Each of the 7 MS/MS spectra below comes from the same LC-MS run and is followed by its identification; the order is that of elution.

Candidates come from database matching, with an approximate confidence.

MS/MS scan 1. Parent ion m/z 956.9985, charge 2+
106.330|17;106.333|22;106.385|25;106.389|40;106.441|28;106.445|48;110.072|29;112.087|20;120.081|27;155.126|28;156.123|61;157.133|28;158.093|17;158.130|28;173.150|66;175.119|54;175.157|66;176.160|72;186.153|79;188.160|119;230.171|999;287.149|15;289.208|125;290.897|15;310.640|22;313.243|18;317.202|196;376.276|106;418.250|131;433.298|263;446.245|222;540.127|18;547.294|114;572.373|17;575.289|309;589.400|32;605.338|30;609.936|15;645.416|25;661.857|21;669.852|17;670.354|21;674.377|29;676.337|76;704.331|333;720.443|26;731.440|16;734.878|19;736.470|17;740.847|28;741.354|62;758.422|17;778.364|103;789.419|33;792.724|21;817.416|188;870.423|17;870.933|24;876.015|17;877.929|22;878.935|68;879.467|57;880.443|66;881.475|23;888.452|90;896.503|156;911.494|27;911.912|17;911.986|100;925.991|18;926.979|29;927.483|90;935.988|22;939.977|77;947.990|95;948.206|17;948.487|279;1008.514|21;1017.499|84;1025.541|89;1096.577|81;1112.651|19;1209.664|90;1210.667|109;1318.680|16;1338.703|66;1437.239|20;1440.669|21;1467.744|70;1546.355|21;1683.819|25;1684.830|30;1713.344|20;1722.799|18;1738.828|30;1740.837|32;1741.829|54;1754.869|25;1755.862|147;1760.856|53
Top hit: [TMT6plex]-SEEEAK[TMT6plex]FPTM[Oxidation]NR
Est. probability: 90%
Elemental formula: C76[13C]8H135N19[15N]2O27S
Intensity explained: 48%
Peak identities: [(112.09, "immonium R-NH3"), (120.08, "immonium F"), (158.09, "y1-NH3"), (175.12, "y1"), (230.17, "intact tag"), (289.21, "a1"), (317.20, "b1"), (418.25, "a2"), (446.25, "b2"), (547.29, "a3"), (575.29, "b3"), (605.34, "y8++"), (669.85, "y9++"), (670.35, "y9++ 13C"), (676.34, "a4"), (704.33, "b4"), (947.99, "precursor-H2O++"), (948.49, "precursor-NH3++"), (1209.66, "y8"), (1210.67, "y8 13C"), (1338.70, "y9"), (1467.74, "y10")]

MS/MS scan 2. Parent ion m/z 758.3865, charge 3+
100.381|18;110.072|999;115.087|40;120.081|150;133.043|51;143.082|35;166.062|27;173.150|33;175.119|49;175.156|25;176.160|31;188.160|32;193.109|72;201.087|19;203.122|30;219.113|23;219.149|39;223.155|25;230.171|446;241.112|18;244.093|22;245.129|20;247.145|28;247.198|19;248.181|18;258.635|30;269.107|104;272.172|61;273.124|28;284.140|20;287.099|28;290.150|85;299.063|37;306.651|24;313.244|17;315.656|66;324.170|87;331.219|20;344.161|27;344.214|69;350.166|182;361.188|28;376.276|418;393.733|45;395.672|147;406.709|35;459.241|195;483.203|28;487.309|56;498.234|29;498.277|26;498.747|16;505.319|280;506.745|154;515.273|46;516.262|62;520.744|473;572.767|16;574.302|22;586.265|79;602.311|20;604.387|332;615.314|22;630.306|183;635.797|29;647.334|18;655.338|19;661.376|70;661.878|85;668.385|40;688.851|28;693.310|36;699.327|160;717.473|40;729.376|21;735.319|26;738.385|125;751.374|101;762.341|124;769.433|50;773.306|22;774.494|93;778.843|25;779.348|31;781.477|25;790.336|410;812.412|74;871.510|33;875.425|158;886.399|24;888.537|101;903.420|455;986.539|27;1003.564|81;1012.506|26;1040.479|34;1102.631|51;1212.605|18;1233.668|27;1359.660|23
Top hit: [TMT6plex]-NDGNC[Carbamidomethyl]IHMVDNGIVEK[TMT6plex]
Est. probability: 99%
Elemental formula: C89[13C]8H159N25[15N]2O31S2
Intensity explained: 66%
Peak identities: [(110.07, "immonium H"), (133.04, "immonium C(cam)"), (230.17, "intact tag"), (241.11, "int. HM-CO"), (269.11, "int. HM"), (287.10, "int. DGN"), (344.21, "b1"), (376.28, "y1"), (459.24, "b2"), (483.20, "int. HMVD"), (487.31, "y2-H2O"), (505.32, "y2"), (516.26, "b3"), (520.74, "b7++"), (586.27, "b8++"), (602.31, "a4"), (604.39, "y3"), (630.31, "b4"), (635.80, "b9++"), (693.31, "b10++"), (717.47, "y4"), (762.34, "a5"), (773.31, "b5-NH3"), (774.49, "y5"), (778.84, "b12++"), (779.35, "b12++ 13C"), (790.34, "b5"), (871.51, "y6-NH3"), (875.43, "a6"), (886.40, "b6-NH3"), (888.54, "y6"), (903.42, "b6"), (986.54, "y7-NH3"), (1003.56, "y7"), (1040.48, "b7"), (1102.63, "y8"), (1233.67, "y9")]

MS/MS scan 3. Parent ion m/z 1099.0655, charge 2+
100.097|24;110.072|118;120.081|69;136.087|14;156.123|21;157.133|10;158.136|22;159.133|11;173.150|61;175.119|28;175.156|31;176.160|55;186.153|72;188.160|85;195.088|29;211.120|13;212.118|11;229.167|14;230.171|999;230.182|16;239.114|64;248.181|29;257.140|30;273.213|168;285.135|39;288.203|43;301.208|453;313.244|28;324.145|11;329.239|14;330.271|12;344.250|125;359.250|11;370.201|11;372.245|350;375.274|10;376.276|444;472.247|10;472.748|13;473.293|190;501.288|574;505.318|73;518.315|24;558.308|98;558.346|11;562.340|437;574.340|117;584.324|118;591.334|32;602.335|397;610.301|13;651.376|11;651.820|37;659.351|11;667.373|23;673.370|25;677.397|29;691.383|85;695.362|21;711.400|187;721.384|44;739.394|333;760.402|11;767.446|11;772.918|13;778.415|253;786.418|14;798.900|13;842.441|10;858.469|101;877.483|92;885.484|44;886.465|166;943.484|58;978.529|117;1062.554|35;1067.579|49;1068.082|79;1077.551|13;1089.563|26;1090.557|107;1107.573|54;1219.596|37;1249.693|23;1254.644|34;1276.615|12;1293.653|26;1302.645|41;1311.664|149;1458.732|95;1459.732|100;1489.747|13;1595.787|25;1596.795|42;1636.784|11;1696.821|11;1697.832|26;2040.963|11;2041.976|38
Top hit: [TMT6plex]-AAETHFGFETVSEGEK[TMT6plex]
Est. probability: 99%
Elemental formula: C92[13C]8H151N21[15N]2O32
Intensity explained: 84%
Peak identities: [(110.07, "immonium H"), (120.08, "immonium F"), (211.12, "int. TH-CO"), (230.17, "intact tag"), (239.11, "int. TH"), (257.14, "int. HF-CO"), (273.21, "a1"), (285.14, "int. HF"), (301.21, "b1"), (344.25, "a2"), (359.25, "y1-NH3"), (372.25, "b2"), (376.28, "y1"), (473.29, "a3"), (501.29, "b3"), (505.32, "y2"), (562.34, "y3"), (574.34, "a4"), (584.32, "b4-H2O"), (602.34, "b4"), (610.30, "b9++"), (651.82, "b10-H2O++"), (673.37, "y4-H2O"), (691.38, "y4"), (711.40, "a5"), (721.38, "b5-H2O"), (739.39, "b5"), (760.40, "y5-H2O"), (778.42, "y5"), (858.47, "a6"), (877.48, "y6"), (886.47, "b6"), (943.48, "b7"), (978.53, "y7"), (1062.55, "a8"), (1089.56, "y8-H2O"), (1090.56, "b8"), (1107.57, "y8"), (1219.60, "b9"), (1254.64, "y9"), (1293.65, "y10-H2O"), (1302.65, "b10-H2O"), (1311.66, "y10"), (1458.73, "y11"), (1459.73, "y11 13C"), (1595.79, "y12"), (1596.80, "y12 13C")]

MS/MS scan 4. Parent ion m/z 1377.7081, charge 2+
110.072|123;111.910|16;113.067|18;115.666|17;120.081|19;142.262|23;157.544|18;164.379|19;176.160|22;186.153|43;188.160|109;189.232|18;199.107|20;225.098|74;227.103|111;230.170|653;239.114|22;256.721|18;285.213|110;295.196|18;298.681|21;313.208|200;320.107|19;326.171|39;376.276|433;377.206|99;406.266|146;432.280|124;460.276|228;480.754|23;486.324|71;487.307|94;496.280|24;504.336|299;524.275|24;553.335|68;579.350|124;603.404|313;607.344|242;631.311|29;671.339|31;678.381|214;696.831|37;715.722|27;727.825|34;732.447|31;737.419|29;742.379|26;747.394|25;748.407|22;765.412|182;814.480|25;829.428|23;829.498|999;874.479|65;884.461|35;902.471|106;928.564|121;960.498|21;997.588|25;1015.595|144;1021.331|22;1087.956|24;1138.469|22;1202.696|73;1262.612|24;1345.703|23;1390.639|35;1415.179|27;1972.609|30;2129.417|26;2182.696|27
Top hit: [TMT6plex]-M[Oxidation]FFASHTEEEVSVSVPEVQK[TMT6plex]
Est. probability: 99%
Elemental formula: C117[13C]8H194N26[15N]2O39S
Intensity explained: 73%
Peak identities: [(110.07, "immonium H"), (120.08, "immonium F"), (199.11, "int. PE-CO"), (225.10, "int. SH"), (227.10, "int. PE"), (230.17, "intact tag"), (239.11, "int. HT"), (326.17, "int. VPE"), (376.28, "y1"), (377.21, "b1"), (460.28, "b2-CH4SO"), (486.32, "y2-H2O"), (487.31, "y2-NH3"), (496.28, "a2"), (504.34, "y2"), (524.28, "b2"), (603.40, "y3"), (607.34, "b3-CH4SO"), (671.34, "b3"), (678.38, "b4-CH4SO"), (727.83, "b10++"), (732.45, "y4"), (742.38, "b4"), (765.41, "b5-CH4SO"), (829.50, "y5"), (902.47, "b6-CH4SO"), (928.56, "y6"), (997.59, "y7-H2O"), (1015.60, "y7"), (1345.70, "precursor-CH4SO++"), (1390.64, "b10-CH4SO")]

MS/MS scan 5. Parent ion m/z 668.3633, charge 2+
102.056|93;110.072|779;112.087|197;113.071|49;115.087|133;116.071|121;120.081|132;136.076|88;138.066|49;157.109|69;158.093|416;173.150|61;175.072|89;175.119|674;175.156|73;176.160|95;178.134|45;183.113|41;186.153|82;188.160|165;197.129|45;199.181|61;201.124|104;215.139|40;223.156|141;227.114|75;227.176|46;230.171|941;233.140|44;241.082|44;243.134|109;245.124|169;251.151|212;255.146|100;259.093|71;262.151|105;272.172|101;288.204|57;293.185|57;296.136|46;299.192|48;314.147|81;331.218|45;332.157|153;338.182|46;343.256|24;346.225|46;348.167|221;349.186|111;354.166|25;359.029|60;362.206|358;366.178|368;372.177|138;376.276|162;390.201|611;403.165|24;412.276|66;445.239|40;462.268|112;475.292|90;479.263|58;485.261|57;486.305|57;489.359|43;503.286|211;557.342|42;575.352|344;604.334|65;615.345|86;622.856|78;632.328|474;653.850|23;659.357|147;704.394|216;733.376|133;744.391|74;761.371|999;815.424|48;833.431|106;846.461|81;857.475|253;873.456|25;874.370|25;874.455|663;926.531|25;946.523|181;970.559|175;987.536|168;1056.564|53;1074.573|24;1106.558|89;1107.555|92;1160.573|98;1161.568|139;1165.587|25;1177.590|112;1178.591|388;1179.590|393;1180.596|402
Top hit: [TMT6plex]-C[Carbamidomethyl]LEELLSSR
Est. probability: 99%
Elemental formula: C53[13C]4H99N14[15N]O19S
Intensity explained: 57%
Peak identities: [(102.06, "immonium E"), (112.09, "immonium R-NH3"), (157.11, "y1-H2O"), (158.09, "y1-NH3"), (175.07, "int. SS"), (175.12, "y1"), (183.11, "int. LS-H2O"), (199.18, "int. LL-CO"), (201.12, "int. LS"), (215.14, "int. LE-CO"), (227.18, "int. LL"), (230.17, "intact tag"), (241.08, "int. EE-H2O"), (243.13, "int. LE"), (245.12, "y2-NH3"), (259.09, "int. EE"), (262.15, "y2"), (332.16, "y3-NH3"), (349.19, "y3"), (354.17, "int. LEE-H2O"), (362.21, "a1"), (372.18, "int. LEE"), (390.20, "b1"), (445.24, "y4-NH3"), (462.27, "y4"), (475.29, "a2"), (485.26, "int. LEEL"), (503.29, "b2"), (557.34, "y5-H2O"), (575.35, "y5"), (604.33, "a3"), (632.33, "b3"), (659.36, "precursor-H2O++"), (704.39, "y6"), (733.38, "a4"), (761.37, "b4"), (815.42, "y7-H2O"), (833.43, "y7"), (846.46, "a5"), (874.46, "b5"), (946.52, "y8"), (987.54, "b6"), (1056.56, "b7-H2O"), (1074.57, "b7")]

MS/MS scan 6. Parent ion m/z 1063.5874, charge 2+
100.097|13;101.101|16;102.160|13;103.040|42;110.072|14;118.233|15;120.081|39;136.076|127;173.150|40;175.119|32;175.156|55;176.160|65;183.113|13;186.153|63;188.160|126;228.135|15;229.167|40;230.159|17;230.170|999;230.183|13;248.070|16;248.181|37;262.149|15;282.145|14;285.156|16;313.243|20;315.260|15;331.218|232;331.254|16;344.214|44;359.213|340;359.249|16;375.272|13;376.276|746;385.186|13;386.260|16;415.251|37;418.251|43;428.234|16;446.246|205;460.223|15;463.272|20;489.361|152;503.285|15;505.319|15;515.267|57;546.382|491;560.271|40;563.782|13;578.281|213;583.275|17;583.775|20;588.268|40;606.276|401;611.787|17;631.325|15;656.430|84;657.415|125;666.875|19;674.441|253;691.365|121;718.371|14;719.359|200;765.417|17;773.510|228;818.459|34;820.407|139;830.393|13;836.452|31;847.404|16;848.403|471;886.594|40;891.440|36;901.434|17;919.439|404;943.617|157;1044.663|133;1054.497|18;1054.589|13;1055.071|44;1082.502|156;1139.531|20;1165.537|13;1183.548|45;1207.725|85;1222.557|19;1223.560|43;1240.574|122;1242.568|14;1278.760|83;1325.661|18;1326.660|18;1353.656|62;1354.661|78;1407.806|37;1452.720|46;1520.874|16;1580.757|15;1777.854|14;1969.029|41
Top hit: [TMT6plex]-ESC[Carbamidomethyl]LEAYTGIVQGLK[TMT6plex]
Est. probability: 99%
Elemental formula: C88[13C]8H158N20[15N]2O29S
Intensity explained: 84%
Peak identities: [(136.08, "immonium Y"), (228.14, "int. VQ"), (230.17, "intact tag"), (248.07, "int. SC[Carbamidomethyl]"), (285.16, "int. VQG"), (331.22, "a1"), (359.21, "b1"), (359.25, "y1-NH3"), (376.28, "y1"), (418.25, "a2"), (428.23, "b2-H2O"), (446.25, "b2"), (489.36, "y2"), (546.38, "y3"), (578.28, "a3"), (588.27, "b3-H2O"), (606.28, "b3"), (656.43, "y4-H2O"), (657.42, "y4-NH3"), (674.44, "y4"), (691.37, "a4"), (719.36, "b4"), (773.51, "y5"), (820.41, "a5"), (830.39, "b5-H2O"), (848.40, "b5"), (886.59, "y6"), (891.44, "a6"), (901.43, "b6-H2O"), (919.44, "b6"), (943.62, "y7"), (1044.66, "y8"), (1055.07, "precursor-NH3++"), (1082.50, "b7"), (1165.54, "b8-H2O"), (1183.55, "b8"), (1207.73, "y9"), (1222.56, "b9-H2O"), (1240.57, "b9"), (1278.76, "y10"), (1325.66, "a10"), (1326.66, "a10 13C"), (1353.66, "b10"), (1354.66, "b10 13C"), (1407.81, "y11"), (1452.72, "b11")]

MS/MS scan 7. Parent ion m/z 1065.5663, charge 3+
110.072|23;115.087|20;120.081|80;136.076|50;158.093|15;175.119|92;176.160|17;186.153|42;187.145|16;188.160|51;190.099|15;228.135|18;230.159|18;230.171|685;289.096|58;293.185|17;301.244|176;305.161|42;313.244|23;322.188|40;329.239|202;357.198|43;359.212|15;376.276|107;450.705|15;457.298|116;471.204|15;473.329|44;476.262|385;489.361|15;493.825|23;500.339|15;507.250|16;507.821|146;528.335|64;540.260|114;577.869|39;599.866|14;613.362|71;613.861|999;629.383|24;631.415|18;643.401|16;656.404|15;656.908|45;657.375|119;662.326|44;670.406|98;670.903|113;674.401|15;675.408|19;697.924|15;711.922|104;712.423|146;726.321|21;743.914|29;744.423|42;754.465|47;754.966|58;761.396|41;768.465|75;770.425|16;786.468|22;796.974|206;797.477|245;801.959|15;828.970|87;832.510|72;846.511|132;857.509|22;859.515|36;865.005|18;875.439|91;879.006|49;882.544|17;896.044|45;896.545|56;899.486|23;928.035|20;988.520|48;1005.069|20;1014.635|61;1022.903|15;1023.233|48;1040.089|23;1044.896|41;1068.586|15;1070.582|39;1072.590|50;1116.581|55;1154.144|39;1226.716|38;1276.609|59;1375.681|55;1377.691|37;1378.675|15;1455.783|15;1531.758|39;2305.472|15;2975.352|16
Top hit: [TMT6plex]-VQAEK[TMT6plex]PDIM[Oxidation]LGVVC[Carbamidomethyl]GALNVADAM[Oxidation]FR
Est. probability: 99%
Elemental formula: C133[13C]8H234N34[15N]2O41S3
Intensity explained: 61%
Peak identities: [(120.08, "immonium F"), (158.09, "y1-NH3"), (175.12, "y1"), (230.17, "intact tag"), (289.10, "int. C[Carbamidomethyl]GA"), (301.24, "a1"), (305.16, "y2-NH3"), (322.19, "y2"), (329.24, "b1"), (457.30, "b2"), (476.26, "y4-CH4SO"), (500.34, "a3"), (507.82, "b5++"), (528.34, "b3"), (540.26, "y4"), (613.86, "b7++"), (629.38, "a4"), (657.38, "b4"), (662.33, "y6-CH4SO"), (670.41, "b8++"), (670.90, "b8++ 13C"), (726.32, "y6"), (743.91, "b9++"), (761.40, "y7-CH4SO"), (828.97, "b11++"), (875.44, "y8-CH4SO"), (928.04, "b13++"), (988.52, "y9-CH4SO"), (1014.64, "b5"), (1116.58, "y11-CH4SO"), (1226.72, "b7"), (1276.61, "y12-CH4SO"), (1375.68, "y13-CH4SO")]

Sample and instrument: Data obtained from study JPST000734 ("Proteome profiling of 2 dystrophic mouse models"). Organism: Mus musculus. Sample details: strain: C57BL/6 background; material: tibialis anterior muscle; health: mixed: healthy and Duchenne muscular dystrophy models; multiplexed genotypes: wild type, mdx, mdx52 (3 mice each); fraction: IEF fraction 48. Proteins were cut into peptides with trypsin. Acquisition details: instrument Q Exactive, fragmentation HCD.